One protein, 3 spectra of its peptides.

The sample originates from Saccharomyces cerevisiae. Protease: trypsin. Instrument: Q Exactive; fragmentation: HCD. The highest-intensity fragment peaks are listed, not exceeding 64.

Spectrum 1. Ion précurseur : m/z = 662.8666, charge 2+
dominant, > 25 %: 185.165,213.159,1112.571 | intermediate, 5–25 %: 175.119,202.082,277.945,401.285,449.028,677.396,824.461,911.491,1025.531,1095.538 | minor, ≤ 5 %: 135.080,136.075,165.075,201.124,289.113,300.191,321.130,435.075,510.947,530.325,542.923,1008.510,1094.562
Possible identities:
#1 VISNSFFELLR	99%
Peak assignments:
- y1, 175.119
- a2, 185.165
- int IS, 201.124
- int SN, 202.082
- b2, 213.159
- int SNS, 289.113
- b3, 300.191
- y3, 401.285
- y4, 530.325
- y5, 677.396
- y6, 824.461
- y7, 911.491
- y8-17, 1008.510
- y8, 1025.531
- y9-18, 1094.562
- y9-17, 1095.538
- y9, 1112.571

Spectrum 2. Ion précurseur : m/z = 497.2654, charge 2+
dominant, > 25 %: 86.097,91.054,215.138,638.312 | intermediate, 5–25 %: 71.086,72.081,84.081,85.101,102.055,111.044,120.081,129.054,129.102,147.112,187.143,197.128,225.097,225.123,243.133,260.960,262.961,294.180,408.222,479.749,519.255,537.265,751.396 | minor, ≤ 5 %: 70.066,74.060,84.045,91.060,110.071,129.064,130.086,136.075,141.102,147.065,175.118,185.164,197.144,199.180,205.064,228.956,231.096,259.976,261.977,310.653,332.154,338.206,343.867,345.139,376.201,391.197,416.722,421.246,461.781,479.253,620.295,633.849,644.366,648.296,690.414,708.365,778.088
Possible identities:
#1 ELLTENFK	99%
Peak assignments:
- immonium T, 74.060
- immonium E-18, 84.045
- immonium K-17, 84.081
- immonium L/I, 86.097
- a1, 102.055
- immonium F, 120.081
- y1-18, 129.102
- y1-17, 130.086
- y1, 147.112
- a2, 215.138
- b2-18, 225.123
- int TE, 231.096
- b2, 243.133
- y2, 294.180
- y5-18^2+, 310.653
- b3-18, 338.206
- int TEN, 345.139
- y6^2+, 376.201
- y3-17, 391.197
- y3, 408.222
- y4-18, 519.255
- y4, 537.265
- y5, 638.312
- y6, 751.396

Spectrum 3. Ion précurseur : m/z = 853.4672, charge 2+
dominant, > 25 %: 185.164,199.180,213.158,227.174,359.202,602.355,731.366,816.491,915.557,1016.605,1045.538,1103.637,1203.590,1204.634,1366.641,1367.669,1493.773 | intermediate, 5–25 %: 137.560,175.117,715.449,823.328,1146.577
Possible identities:
#1 VLSSDTSTVTIGSGLIR	99%
Peak assignments:
- y1, 175.117
- a2, 185.164
- int LI-28, 199.180
- b2, 213.158
- int LI, 227.174
- y6, 602.355
- y7, 715.449
- y8, 816.491
- y9, 915.557
- y10, 1016.605
- y11, 1103.637
- y15, 1493.773

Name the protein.
Nucleolar pre-ribosomal-associated protein 1 (URB1, P34241).